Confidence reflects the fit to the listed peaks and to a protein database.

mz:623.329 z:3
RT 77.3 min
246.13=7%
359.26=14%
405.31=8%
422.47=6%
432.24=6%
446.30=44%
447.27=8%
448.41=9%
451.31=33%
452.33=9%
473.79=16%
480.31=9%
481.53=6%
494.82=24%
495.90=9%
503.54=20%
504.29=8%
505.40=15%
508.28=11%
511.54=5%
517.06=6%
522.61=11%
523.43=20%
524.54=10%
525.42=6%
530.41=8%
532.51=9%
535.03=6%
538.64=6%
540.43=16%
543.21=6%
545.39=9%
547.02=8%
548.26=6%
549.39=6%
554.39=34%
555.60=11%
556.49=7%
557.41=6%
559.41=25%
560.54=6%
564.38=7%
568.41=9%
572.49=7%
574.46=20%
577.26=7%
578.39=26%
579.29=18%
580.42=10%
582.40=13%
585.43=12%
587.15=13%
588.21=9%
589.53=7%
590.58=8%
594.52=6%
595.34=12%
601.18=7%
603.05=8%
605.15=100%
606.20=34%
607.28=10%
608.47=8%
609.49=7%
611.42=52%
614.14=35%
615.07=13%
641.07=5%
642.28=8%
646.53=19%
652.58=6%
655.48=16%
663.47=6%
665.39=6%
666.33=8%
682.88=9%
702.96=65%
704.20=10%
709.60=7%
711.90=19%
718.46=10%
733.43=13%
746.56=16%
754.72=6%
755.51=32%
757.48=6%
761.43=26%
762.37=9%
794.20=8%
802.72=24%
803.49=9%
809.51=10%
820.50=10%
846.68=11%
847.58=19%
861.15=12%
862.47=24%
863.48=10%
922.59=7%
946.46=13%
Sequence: (+304.21)-AELDSWTDSISLAR (confidence 0.90)
Modified residues: a TMTpro tag on the N-terminus | Chemical formula: C75[13C]7H131N19[15N]2O28 | Calculated mass: 1866.9648 Da | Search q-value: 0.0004 | From protein: Spectrin beta chain, non-erythrocytic 5 (SPTBN5, Q9NRC6) | Residues: 2517-2530 | Taxon: Homo sapiens | Order not shown by the fragments: A1-E2, L3-D4, D8-S9
Ions assigned: 246.13 -> y2 | 359.26 -> y3 | 446.30 -> y4 | 447.27 -> y4 13C | 505.40 -> b2 | 554.39 -> b7 2+ | 559.41 -> y5 | 560.54 -> y5 13C | 568.41 -> y10 2+ | 646.53 -> y6 or b9-H2O 2+ | 655.48 -> b9 2+ | 702.96 -> b10-H2O 2+ | 711.90 -> b10 2+ | 733.43 -> b4 | 755.51 -> b11 2+ | 761.43 -> y7 | 762.37 -> y7 13C | 820.50 -> b5 | 847.58 -> b13 2+ | 862.47 -> y8 | 863.48 -> y8 13C

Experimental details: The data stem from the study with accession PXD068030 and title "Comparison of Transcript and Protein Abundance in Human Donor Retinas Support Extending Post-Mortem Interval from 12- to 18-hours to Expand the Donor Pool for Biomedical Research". Origin (species): Homo sapiens. Experimental condition: material: retina (macular punch inferior to fovea); mixed in multiplex: post-mortem interval 12 h and 18 h, 7 donors; fraction: high pH fraction 24% acetonitrile. Proteolysis was carried out with trypsin. Note that the data were acquired on Orbitrap Eclipse with CID fragmentation. Fragment masses are of low resolution, good to about 0.5 m/z.